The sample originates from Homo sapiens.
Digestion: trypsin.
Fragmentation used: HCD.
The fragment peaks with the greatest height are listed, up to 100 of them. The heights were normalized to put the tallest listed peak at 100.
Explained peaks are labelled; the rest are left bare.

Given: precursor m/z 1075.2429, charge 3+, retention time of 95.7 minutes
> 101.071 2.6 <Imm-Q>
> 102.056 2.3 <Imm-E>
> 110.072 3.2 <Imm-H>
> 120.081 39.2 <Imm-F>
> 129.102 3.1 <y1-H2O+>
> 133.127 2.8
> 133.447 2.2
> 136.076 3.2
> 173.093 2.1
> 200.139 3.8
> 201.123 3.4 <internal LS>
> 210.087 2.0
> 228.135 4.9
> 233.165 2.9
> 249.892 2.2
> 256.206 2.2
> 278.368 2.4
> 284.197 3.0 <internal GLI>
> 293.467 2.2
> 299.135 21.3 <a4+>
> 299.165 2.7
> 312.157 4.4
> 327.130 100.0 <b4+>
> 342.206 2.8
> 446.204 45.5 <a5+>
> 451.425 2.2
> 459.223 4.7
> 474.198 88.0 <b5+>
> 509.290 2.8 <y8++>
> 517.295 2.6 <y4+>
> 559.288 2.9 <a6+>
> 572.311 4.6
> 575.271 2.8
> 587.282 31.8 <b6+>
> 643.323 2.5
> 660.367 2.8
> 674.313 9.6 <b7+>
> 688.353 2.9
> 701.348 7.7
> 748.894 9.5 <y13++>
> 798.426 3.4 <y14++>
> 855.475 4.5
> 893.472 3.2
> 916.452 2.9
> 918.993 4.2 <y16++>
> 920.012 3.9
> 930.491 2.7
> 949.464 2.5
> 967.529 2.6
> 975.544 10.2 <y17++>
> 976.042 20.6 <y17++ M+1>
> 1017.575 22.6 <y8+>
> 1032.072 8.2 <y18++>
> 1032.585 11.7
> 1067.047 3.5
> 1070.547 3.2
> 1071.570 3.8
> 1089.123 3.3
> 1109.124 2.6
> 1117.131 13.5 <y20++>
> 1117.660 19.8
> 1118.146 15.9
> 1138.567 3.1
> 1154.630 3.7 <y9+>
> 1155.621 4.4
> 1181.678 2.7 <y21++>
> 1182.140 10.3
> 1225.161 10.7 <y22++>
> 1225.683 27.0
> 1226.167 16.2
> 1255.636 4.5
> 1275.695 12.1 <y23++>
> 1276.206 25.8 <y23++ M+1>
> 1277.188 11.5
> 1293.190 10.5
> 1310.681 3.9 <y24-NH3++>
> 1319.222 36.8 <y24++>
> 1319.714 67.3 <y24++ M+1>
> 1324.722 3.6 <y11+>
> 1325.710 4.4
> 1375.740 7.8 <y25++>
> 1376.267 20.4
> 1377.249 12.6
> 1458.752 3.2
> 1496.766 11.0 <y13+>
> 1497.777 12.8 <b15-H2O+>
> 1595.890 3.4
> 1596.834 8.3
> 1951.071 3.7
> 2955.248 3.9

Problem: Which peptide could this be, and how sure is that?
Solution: {"[-17.0265]-QSGAFLSTSEGLILQLVGDAVHPQFKEIQK": "99%"}